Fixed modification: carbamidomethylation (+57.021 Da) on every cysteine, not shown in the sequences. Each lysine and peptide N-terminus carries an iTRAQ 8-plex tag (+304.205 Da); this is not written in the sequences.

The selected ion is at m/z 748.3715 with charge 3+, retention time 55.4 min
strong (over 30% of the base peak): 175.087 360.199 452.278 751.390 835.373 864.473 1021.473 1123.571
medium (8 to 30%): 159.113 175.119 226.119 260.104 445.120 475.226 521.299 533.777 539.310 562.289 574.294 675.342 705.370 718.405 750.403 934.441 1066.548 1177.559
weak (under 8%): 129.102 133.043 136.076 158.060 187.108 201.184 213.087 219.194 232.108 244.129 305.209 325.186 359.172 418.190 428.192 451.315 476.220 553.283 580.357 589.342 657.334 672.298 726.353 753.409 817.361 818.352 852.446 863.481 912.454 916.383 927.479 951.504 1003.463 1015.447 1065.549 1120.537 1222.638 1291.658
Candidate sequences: {"FSPDLW[Oxidation]GVSVCTVDGQR": "90%"}
Modified residues: oxidation on W6
Molecular formula: C91[13C]7H151N26[15N]O31S
Calculated mass: 2242.0995 Da
Explained intensity: 70%
Backbone bonds with an ion: 14 of 16
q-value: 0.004
From protein: Glutaminase kidney isoform, mitochondrial (Gls, P13264)
Observed mass: 2242.093 Da
Assignments:
  864.47 b5
  835.37 y7
  1021.47 y9
  360.20 y3
  751.39 b4
  1123.57 b7
  452.28 b1
  539.31 b2
  675.34 y6
  934.44 y8
  475.23 y4
  1066.55 b6
  574.29 y5
  1177.56 y11
  260.10 int. W[Oxidation]G
  175.12 y1
  159.11 int. VS-28
  226.12 int. GVS-18
  521.30 b2-18
  418.19 y7(2+)
  818.35 y7-17
  187.11 int. VS
  1291.66 b9-18
  133.04 imm(C(cam))
  1222.64 b8
  817.36 y7-18
  305.21 cleaved tag
  244.13 int. GVS
  1003.46 y9-18
  1120.54 y10
  213.09 int. PD
  657.33 y6-18
  359.17 int. W[Oxidation]GV
  232.11 int. W[Oxidation]G-28

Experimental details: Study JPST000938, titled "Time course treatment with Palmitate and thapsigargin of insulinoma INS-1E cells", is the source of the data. Organism: Rattus rattus. Experimental condition: material: INS-1E insulinoma cells; strain: INS-1E. The peptides result from digestion with trypsin. Fragmentation was carried out by HCD, with LTQ Orbitrap Velos as the instrument.